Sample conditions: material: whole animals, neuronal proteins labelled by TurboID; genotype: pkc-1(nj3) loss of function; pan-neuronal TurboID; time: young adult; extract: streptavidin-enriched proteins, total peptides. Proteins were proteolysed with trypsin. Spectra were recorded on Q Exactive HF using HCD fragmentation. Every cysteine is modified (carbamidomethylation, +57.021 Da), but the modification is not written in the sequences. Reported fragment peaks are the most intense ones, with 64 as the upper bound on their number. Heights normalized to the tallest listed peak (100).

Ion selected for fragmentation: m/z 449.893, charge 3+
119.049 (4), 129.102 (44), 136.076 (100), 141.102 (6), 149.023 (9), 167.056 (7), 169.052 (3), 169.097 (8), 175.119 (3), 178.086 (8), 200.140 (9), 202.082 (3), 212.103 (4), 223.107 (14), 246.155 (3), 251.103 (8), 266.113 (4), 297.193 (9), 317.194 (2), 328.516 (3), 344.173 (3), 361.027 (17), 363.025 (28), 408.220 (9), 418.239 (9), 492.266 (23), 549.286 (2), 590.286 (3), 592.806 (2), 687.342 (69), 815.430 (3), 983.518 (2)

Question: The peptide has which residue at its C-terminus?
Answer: Arginine (R).

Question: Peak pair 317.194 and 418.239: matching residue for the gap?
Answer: The gap equals 101.045 and corresponds to threonine (T), which has a residue mass of 101.048.

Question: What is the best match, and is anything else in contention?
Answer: YSNPAKPGDTAAR
Reliability: 0.99

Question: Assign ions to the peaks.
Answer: 175.119 -> y1 | 246.155 -> y2 | 317.194 -> y3 | 418.239 -> y4 | 590.286 -> y6 | 687.342 -> y7 | 344.173 -> y7(2+) | 815.430 -> y8 | 408.220 -> y8(2+) | 983.518 -> y10 | 492.266 -> y10(2+) | 549.286 -> y11(2+) | 592.806 -> y12(2+) | 251.103 -> b2 | 223.107 -> a2 | 141.102 -> internal PA-CO | 169.097 -> internal PA | 200.140 -> internal AK | 202.082 -> internal SN | 212.103 -> internal NP | 297.193 -> internal PAK | 136.076 -> imm Y

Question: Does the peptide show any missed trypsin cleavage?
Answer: Zero missed sites.

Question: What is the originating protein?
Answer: Cytochrome c oxidase subunit 4 (CELE_F36A2.7, P90860), residues 58 to 70.

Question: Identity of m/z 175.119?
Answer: m/z: 175.119 | Ion: y1 | Description: the last residue (R), charge 1+

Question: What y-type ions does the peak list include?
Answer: y1, y2, y3, y4, y6, y7, y8, y10, y11 and y12.